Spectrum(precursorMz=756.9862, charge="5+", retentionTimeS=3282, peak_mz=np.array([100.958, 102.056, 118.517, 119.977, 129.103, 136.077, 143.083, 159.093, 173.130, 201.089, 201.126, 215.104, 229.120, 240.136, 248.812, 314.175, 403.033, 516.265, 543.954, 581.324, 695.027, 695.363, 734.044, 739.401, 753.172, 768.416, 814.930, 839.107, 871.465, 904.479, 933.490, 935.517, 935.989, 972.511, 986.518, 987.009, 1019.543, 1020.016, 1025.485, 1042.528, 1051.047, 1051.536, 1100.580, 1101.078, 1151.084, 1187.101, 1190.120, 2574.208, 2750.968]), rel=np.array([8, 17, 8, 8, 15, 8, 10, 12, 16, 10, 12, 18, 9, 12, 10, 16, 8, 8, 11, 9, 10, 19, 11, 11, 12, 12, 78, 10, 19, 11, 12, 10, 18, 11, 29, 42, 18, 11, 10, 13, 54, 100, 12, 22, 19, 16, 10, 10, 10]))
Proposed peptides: {"VDVPAAWAGAAEEAAATVETELPAFIRDVHNKM(+15.99)ER": "90%"}
Modified residues: oxidation on M33
Backbone bonds with an ion: 9 of 34
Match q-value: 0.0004
From protein: Pyruvate:ferredoxin oxidoreductase (DEACI_1060, A0A8S0XVN2)
Position in protein: 614-648
Ions assigned:
* 102.056 = Imm-E
* 159.093 = Imm-W
* 215.104 = b2+
* 240.136 = int(PAA)
* 314.175 = b3+
* 581.324 = y14+++
* 734.044 = y18+++
* 814.930 = y13++
* 871.465 = y14++
* 935.989 = y15++
* 986.518 = y16++
* 1042.528 = y17-NH3++
* 1051.047 = y17++
* 1100.580 = y18++
* 1101.078 = y18++ M+1
* 1151.084 = y19++

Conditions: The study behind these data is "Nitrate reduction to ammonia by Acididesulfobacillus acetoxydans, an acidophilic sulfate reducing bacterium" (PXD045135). The biological material was derived from Acididesulfobacillus acetoxydans. Conditions of this sample: strain: DSM 29876; material: cells; medium: anoxic basal medium with glycerol and yeast extract; time: mid-exponential phase; treatment: nitrate as electron acceptor (20 mM nitrate). The digestion used trypsin. Fragmentation by HCD; spectra measured on Orbitrap Exploris 480.